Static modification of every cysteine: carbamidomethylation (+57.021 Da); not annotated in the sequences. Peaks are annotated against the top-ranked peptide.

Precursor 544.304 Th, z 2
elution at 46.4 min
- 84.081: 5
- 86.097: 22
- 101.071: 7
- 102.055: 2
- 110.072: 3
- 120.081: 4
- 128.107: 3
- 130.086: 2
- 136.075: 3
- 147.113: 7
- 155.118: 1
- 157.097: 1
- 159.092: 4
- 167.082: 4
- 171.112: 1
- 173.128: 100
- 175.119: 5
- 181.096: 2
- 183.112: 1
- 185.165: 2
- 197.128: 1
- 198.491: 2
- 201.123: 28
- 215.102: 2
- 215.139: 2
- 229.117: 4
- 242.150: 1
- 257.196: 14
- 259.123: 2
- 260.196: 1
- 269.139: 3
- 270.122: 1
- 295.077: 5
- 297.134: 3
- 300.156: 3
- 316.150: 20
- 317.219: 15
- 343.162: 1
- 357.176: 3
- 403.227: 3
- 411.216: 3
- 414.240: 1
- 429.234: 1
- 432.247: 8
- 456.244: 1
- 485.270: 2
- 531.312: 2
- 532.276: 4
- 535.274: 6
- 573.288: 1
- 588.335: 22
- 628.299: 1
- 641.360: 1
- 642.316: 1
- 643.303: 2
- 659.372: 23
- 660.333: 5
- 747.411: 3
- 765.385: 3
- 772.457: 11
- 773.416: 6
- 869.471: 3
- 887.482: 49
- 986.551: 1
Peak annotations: 147.113 = y1, 260.196 = y2, 317.219 = y3, 432.247 = y4, 531.312 = y5, 588.335 = y6, 659.372 = y7, 772.457 = y8, 887.482 = y9, 986.551 = y10, 201.123 = b2, 316.150 = b3, 429.234 = b4, 130.086 = y1-NH3, 641.360 = y7-H2O, 869.471 = y9-H2O, 485.270 = y10-NH3 2+, 183.112 = b2-H2O, 173.128 = a2, 157.097 = GV internal, 171.112 = GL internal, 215.102 = VD internal, 229.117 = DL internal, 242.150 = LAG internal, 300.156 = DLA internal, 343.162 = AGVD internal, 357.176 = DLAG internal, 84.081 = imm. K-NH3, 86.097 = imm. L/I
Candidates:
- TVDLAGVDGLK, 99%
Formula: C47H82N12O17
Intensity explained: 75%
Backbone bonds with an ion: 10 of 10
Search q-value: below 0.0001

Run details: This one is from Sordaria macrospora. Conditions of this sample: strain: R19027 (wild type); genotype: wild type; genome: PRJNA391581; material: mycelium; time: 7 days; medium: BMM liquid medium; method: trypsin digestion, pH 8. Enzyme used for proteolysis: trypsin.